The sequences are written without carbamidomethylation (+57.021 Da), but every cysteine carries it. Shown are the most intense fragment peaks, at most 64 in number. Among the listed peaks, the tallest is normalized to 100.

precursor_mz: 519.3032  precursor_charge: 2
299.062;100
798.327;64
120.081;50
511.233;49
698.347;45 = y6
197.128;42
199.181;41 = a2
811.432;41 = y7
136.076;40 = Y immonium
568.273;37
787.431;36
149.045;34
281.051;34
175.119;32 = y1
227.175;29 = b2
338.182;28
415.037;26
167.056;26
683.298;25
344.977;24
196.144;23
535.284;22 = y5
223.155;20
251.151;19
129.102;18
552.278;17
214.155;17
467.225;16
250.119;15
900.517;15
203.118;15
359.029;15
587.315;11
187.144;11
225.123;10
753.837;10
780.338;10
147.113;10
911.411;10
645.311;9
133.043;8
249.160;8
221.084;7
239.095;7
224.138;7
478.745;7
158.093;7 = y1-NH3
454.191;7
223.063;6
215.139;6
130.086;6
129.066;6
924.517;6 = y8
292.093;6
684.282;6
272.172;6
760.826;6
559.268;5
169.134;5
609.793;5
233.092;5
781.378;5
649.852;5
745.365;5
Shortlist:
* LLIYSATTR [99%]
Modified residues: none
Elemental formula: C47H80N12O14
Precursor mass error: +0.1 ppm
Backbone bonds with an ion: 5 of 8
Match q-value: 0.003
Precursor neutral mass: 1036.592 Da

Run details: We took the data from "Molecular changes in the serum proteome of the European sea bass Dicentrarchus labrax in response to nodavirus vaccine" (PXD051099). The analysed material came from Dicentrarchus labrax. Sample details: material: blood serum. Proteins were subjected to digestion with trypsin. Instrument: Orbitrap Exploris 480.